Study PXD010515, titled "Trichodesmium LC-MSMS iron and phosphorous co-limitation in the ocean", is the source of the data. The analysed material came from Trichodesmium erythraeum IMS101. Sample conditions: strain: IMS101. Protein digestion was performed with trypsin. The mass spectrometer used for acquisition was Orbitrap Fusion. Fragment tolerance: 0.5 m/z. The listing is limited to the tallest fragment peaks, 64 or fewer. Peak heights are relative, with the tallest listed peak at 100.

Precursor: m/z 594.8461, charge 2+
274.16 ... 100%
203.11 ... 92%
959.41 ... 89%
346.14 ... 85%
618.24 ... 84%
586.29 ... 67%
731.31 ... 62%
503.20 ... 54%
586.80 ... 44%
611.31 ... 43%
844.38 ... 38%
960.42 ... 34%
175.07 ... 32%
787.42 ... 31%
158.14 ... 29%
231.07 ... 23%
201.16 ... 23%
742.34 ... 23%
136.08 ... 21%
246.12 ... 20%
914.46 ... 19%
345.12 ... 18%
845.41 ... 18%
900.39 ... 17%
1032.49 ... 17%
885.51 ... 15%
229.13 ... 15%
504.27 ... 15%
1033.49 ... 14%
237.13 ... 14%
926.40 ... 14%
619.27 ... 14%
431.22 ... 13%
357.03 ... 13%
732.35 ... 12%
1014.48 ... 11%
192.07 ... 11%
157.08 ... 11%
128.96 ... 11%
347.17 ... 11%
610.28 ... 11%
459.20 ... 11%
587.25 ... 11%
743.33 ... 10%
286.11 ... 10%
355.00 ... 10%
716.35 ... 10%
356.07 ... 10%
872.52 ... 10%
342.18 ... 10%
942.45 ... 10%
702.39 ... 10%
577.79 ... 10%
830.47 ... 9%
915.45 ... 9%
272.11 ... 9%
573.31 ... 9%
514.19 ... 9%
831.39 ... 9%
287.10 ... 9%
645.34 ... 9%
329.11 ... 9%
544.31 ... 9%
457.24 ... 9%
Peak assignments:
* 175.07 = y1 +R
* 544.31 = y5
* 885.51 = y8 +ELV
* 1032.49 = y9 +F
* 645.34 = b5
* 716.35 = b6 +A
* 787.42 = b7 +A
* 900.39 = b8 +I
* 1014.48 = b9 +N
* 157.08 = y1-H2O
* 272.11 = y2-NH3
* 286.11 = b2-H2O
* 128.96 = a1
* 586.80 = precursor-NH3++
Best match: RFELVAAINR
How sure: 90%
Modifications: none | Molecular formula: C53H89N17O14 | Calculated monoisotopic mass: 1187.6775 Da | Precursor error: +0.1 ppm | Share of listed intensity explained: 16% | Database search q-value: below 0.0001 | Taxon: Trichodesmium erythraeum